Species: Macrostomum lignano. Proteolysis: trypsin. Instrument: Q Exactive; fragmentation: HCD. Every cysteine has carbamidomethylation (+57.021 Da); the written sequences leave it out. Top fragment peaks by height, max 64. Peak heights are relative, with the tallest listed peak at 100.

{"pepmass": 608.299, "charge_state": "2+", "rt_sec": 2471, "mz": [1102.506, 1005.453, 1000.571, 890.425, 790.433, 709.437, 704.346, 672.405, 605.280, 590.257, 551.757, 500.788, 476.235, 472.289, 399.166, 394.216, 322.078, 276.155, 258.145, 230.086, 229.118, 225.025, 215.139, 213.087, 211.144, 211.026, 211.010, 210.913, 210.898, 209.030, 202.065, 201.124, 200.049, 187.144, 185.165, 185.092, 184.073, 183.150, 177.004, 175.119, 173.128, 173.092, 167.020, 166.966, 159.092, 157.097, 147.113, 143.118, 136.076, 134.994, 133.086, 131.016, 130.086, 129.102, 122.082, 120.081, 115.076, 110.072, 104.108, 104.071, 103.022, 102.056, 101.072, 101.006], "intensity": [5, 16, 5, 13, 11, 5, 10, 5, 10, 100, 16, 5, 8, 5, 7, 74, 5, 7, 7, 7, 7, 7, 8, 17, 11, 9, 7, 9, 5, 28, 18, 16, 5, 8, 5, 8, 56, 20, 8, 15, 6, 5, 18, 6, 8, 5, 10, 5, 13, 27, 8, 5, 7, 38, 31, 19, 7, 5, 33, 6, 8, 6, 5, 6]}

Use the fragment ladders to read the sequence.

A neutral mass of 1214.583 Da follows from the precursor at m/z 608.299 with charge 2+.

y ions read from the C-terminal end; the starting point is water plus a proton (19.018):
y1 147.113: +128.095 = K
y2 276.155: +129.042 = E
y4 476.235: +200.080 = maybe A + E; order not shown
y5 605.280: +129.045 = E
y6 704.346: +99.066 = V
y7 890.425: +186.079 = W
y8 1005.453: +115.028 = D
y9 1102.506: +97.053 = P
Last y ion to whole peptide (MH+): 113.08 = L/I

From these steps alone: LPDWVE{200.080}EK. Mass does not tell L from I, so L stands for either.

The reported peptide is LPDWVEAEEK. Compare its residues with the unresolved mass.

AE weighs 200.080, for the gap of 200.080.
Total: 1214.582 Da calculated, 1214.583 Da from the precursor.

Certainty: firm
Peak annotations: 129.102 = y1-H2O; 183.150 = a2; 1005.453 = y8; 551.757 = y9++; 890.425 = y7; 211.144 = b2; 147.113 = y1; 704.346 = y6; 605.280 = y5; 476.235 = y4; 159.092 = immonium W; 258.145 = y2-H2O; 130.086 = y1-NH3; 276.155 = y2; 102.056 = immonium E; 1102.506 = y9